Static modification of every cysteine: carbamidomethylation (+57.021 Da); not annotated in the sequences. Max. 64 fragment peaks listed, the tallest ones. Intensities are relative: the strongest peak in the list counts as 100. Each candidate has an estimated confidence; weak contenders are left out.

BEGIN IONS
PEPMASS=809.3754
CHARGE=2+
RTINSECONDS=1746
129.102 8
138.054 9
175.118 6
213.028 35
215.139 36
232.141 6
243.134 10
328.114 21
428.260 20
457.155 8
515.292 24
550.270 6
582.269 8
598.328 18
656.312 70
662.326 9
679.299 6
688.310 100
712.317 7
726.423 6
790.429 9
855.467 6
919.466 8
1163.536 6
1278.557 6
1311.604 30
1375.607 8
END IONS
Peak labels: 175.12 is y1 | 232.14 is y2 | 428.26 is y4 | 515.29 is y5 | 662.33 is y6 | 790.43 is y7 | 919.47 is y8 | 1163.54 is y10 | 582.27 is y10++ | 1278.56 is y11 | 1375.61 is y12 | 688.31 is y12++ | 243.13 is b2 | 598.33 is y6-CH4SO | 726.42 is y7-CH4SO | 855.47 is y8-CH4SO | 550.27 is y10-CH4SO++ | 656.31 is y12-CH4SO++ | 679.30 is y12-H2O++ | 215.14 is a2 | 328.11 is int(PDD) | 457.16 is int(EPDD)
Best candidate: LEPDDEEKM[Oxidation]SPVGR
Confidence in the match: 99%
Modified residues: oxidation on M9
Molecular formula: C66H108N18O27S
Calculated monoisotopic mass: 1616.7352 Da
Error: +0.6 ppm
Species: Dreissena polymorpha
Neutral mass: 1616.736 Da

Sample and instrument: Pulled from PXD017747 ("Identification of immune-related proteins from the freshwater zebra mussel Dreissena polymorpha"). The origin of the sample is Dreissena polymorpha. Digestion protease: trypsin. Instrument of acquisition: Q Exactive HF.